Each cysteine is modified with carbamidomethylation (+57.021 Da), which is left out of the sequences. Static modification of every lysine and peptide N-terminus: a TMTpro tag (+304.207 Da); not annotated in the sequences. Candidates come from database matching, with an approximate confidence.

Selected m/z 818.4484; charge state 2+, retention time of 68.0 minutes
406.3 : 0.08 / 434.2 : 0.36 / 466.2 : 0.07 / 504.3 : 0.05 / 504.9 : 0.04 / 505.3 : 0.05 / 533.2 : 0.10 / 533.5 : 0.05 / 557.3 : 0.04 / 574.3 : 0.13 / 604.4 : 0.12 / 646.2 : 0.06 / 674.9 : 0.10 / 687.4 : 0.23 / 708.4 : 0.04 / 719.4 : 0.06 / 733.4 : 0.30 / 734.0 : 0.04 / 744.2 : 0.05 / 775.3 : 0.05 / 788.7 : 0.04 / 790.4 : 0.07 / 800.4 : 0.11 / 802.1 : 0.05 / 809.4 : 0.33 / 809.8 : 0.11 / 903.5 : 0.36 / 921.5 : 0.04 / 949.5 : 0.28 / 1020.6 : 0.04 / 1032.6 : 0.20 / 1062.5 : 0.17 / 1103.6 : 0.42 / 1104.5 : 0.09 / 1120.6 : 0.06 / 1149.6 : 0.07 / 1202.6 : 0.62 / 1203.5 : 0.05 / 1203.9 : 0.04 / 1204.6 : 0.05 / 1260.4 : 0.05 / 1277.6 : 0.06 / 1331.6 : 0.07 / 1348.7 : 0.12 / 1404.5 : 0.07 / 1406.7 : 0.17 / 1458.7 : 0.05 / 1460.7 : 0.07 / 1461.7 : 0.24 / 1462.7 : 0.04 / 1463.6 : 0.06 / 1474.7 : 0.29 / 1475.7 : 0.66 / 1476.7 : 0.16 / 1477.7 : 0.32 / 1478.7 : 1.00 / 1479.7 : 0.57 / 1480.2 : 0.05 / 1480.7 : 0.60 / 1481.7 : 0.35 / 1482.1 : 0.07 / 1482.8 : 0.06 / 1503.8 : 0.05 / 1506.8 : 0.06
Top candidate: EVAESELSQALR - confident
Modifications: only the fixed ones | Monoisotopic mass: 1634.8800 Da | Intensity explained: 43% | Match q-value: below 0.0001 | Protein: Putative conserved membrane protein (KY5_1308c, A0A291Q4A2) | Organism: Streptomyces formicae | Measured neutral mass: 1634.882 Da
What each peak is:
406.3 : 0.08 a1 / 434.2 : 0.36 b1 / 466.2 : 0.07 ? / 504.3 : 0.05 ? / 504.9 : 0.04 ? / 505.3 : 0.05 ? / 533.2 : 0.10 b2 / 533.5 : 0.05 ? / 557.3 : 0.04 y5-NH3 / 574.3 : 0.13 y5 / 604.4 : 0.12 b3 / 646.2 : 0.06 ? / 674.9 : 0.10 ? / 687.4 : 0.23 y6 / 708.4 : 0.04 ? / 719.4 : 0.06 ? / 733.4 : 0.30 b4 / 734.0 : 0.04 ? / 744.2 : 0.05 ? / 775.3 : 0.05 ? / 788.7 : 0.04 ? / 790.4 : 0.07 ? / 800.4 : 0.11 ? / 802.1 : 0.05 ? / 809.4 : 0.33 p-H2O++ / 809.8 : 0.11 ? / 903.5 : 0.36 y8 / 921.5 : 0.04 a6 / 949.5 : 0.28 b6 / 1020.6 : 0.04 ? / 1032.6 : 0.20 y9 / 1062.5 : 0.17 b7 / 1103.6 : 0.42 y10 / 1104.5 : 0.09 y10 isotope / 1120.6 : 0.06 ? / 1149.6 : 0.07 b8 / 1202.6 : 0.62 y11 / 1203.5 : 0.05 y11 isotope / 1203.9 : 0.04 ? / 1204.6 : 0.05 ? / 1260.4 : 0.05 ? / 1277.6 : 0.06 b9 / 1331.6 : 0.07 b10-NH3 / 1348.7 : 0.12 b10 / 1404.5 : 0.07 ? / 1406.7 : 0.17 ? / 1458.7 : 0.05 ? / 1460.7 : 0.07 ? / 1461.7 : 0.24 b11 / 1462.7 : 0.04 b11 isotope / 1463.6 : 0.06 ? / 1474.7 : 0.29 ? / 1475.7 : 0.66 ? / 1476.7 : 0.16 ? / 1477.7 : 0.32 ? / 1478.7 : 1.00 ? / 1479.7 : 0.57 ? / 1480.2 : 0.05 ? / 1480.7 : 0.60 ? / 1481.7 : 0.35 ? / 1482.1 : 0.07 ? / 1482.8 : 0.06 ? / 1503.8 : 0.05 ? / 1506.8 : 0.06 ?

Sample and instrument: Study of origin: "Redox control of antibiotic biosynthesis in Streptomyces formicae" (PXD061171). The sample under study is from Streptomyces formicae. Sample conditions: material: whole-cell biomass; medium: SFM agar; time: 5 days growth. The peptides result from digestion with trypsin. Spectra were recorded on Orbitrap Eclipse using CID fragmentation. MS2 resolution: low (0.5 m/z tolerance).